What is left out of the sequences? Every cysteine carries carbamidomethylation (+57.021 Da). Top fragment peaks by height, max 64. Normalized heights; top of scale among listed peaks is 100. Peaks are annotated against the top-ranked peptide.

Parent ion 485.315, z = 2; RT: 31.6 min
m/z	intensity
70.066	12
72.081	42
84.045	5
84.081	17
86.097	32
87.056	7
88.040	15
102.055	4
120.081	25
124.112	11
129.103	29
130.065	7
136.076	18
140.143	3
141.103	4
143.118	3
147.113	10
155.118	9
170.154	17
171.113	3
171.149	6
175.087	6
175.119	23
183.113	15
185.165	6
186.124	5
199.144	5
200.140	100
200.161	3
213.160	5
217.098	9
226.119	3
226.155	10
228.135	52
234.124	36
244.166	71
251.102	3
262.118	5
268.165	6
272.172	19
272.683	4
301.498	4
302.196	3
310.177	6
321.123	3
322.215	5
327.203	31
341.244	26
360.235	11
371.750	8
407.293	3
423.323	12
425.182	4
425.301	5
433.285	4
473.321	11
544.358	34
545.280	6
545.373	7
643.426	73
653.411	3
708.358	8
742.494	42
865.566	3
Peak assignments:
- 175.119: y1 +R
- 360.235: y3 +GK
- 473.321: y4 +I
- 544.358: y5 +A
- 272.683: y5(2+)
- 643.426: y6 +V
- 322.215: y6(2+)
- 742.494: y7 +V
- 371.750: y7(2+)
- 228.135: b2 +NL
- 327.203: b3 +V
- 310.177: b3-NH3
- 87.056: a1
- 200.140: a2
- 143.118: int VA-CO
- 171.113: int VA
- 171.149: int VV-CO
- 185.165: int LV-CO
- 186.124: int GK
- 199.144: int VV
- 213.160: int LV
- 72.081: imm V
- 84.081: imm K-NH3
- 86.097: imm L/I
Peptide: NLVVAIGKR, probability 0.99
Theoretical neutral mass: 968.6131 Da | Explained intensity: 54% | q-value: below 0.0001 | Neutral mass: 968.615 Da

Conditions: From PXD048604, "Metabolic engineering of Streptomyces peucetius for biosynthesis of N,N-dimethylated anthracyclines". The biological source of the sample is Streptomyces peucetius subsp. caesius. The proteins were cleaved with trypsin. Run on Q Exactive HF, fragmented with HCD.